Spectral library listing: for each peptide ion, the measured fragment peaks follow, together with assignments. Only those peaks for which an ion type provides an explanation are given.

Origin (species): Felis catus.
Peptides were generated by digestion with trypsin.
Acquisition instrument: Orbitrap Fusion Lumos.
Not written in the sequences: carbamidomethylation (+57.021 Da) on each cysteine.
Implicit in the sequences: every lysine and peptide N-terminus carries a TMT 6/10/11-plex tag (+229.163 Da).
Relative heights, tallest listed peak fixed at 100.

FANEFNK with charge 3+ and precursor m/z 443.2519
102.055	13	immonium E
120.080	100	immonium F
230.169	88	intact tag
349.243	9	a1+
376.274	68	y1+
377.237	35	b1+
420.279	6	a2+
432.227	18	y5-NH3++
448.274	36	b2+
473.290	18	y2-NH3+
490.317	69	y2+
534.321	9	a3+
562.316	49	b3+
637.384	9	y3+
663.363	25	a4+
674.331	7	b4-NH3+
691.358	46	b4+
Confidence in the match: near certain

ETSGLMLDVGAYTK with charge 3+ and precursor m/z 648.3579
104.052	7	immonium M
136.075	100	immonium Y
230.169	25	intact tag
376.275	19	y1+
477.322	17	y2+
604.312	11	b4+
640.385	13	y3+
689.400	5	a5+
711.422	6	y4+
717.396	31	b5+
768.443	22	y5+
848.434	23	b6+
1076.544	19	b8+
Confidence in the match: near certain

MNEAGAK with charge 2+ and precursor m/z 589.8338
230.169	100	intact tag
333.215	16	a1+
361.209	17	b1+
376.275	52	y1+
475.253	12	b2+
504.334	16	y3+
575.371	25	y4+
581.321	26	precursor-NH3++
604.295	24	b3+
675.333	14	b4+
803.391	16	b6+
818.454	33	y6+
Confidence in the match: near certain

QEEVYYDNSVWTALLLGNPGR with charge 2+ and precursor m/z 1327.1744
175.118	10	y1+
230.169	40	intact tag
312.166	20	y3-NH3+
329.192	18	y3+
330.233	19	a1+
358.228	38	b1+
426.210	11	y4-NH3+
459.275	16	a2+
487.270	28	b2+
500.256	22	y5+
588.318	25	a3+
613.341	15	y6+
616.313	100	b3+
687.386	28	a4+
715.381	63	b4+
726.424	11	y7+
839.505	8	y8+
850.449	16	a5+
878.443	33	b5+
910.548	13	y9+
1011.592	18	y10+
1041.511	11	b6+
1156.531	35	b7+
1197.670	24	y11+
1296.742	7	y12+
1318.159	11	precursor-H2O++
1318.660	21	precursor-NH3++
1339.601	9	b9-H2O+
1357.614	11	b9+
1438.663	8	b10-H2O+
1456.682	7	b10+
1497.810	26	y14+
1775.890	13	y16+
Confidence in the match: near certain